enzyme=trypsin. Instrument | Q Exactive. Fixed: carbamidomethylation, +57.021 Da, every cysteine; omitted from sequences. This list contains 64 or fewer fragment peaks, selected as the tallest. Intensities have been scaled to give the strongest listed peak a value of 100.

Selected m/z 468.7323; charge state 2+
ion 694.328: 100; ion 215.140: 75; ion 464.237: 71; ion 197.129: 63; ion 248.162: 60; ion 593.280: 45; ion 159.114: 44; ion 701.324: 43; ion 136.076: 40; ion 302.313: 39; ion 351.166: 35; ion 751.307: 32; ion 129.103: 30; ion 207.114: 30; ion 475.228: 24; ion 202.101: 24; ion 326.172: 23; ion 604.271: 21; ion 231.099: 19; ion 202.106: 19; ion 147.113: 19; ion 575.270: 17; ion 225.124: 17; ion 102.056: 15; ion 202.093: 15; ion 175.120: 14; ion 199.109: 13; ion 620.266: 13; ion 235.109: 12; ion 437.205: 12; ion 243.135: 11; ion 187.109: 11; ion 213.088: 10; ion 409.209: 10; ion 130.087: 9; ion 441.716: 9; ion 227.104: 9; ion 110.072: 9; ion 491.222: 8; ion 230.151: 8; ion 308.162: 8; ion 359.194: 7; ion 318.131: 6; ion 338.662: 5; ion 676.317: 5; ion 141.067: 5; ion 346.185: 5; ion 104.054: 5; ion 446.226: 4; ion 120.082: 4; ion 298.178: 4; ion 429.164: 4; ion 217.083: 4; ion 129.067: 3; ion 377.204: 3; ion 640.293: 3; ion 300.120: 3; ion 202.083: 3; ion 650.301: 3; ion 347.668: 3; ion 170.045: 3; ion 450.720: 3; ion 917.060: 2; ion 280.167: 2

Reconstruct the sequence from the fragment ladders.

Converting the precursor at m/z 468.7323 (2+) to neutral mass gives 935.450 Da.

Stepping through the y ions from the C-terminus, beginning from water plus a proton (19.018):
y1 147.113: +128.095 = K
y2 248.162: +101.049 = T
y3 377.204: +129.042 = E
y4 464.237: +87.033 = S
y5 593.280: +129.043 = E
y6 694.328: +101.048 = T
Final y -> MH+: 242.13 = possibly E + L/I, or K + N (order not shown)

The steps fix (242.13 Da)TESETK, where a mass stands for residues that they leave open.

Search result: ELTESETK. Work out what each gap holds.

242.13 Da is EL, whose residues add up to 242.127.
Whole peptide: calculated 935.445 Da, measured 935.450.

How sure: near certain, 99%
Fragment ions: 147.11 y1 | 248.16 y2 | 377.20 y3 | 464.24 y4 | 593.28 y5 | 694.33 y6 | 347.67 y6^2+ | 243.14 b2 | 129.10 y1-H2O | 130.09 y1-NH3 | 230.15 y2-H2O | 359.19 y3-H2O | 446.23 y4-H2O | 575.27 y5-H2O | 676.32 y6-H2O | 338.66 y6-H2O^2+ | 225.12 b2-H2O | 326.17 b3-H2O | 102.06 a1 | 215.14 a2 | 213.09 int TE-H2O | 217.08 int ES | 231.10 int TE | 300.12 int TES-H2O | 318.13 int TES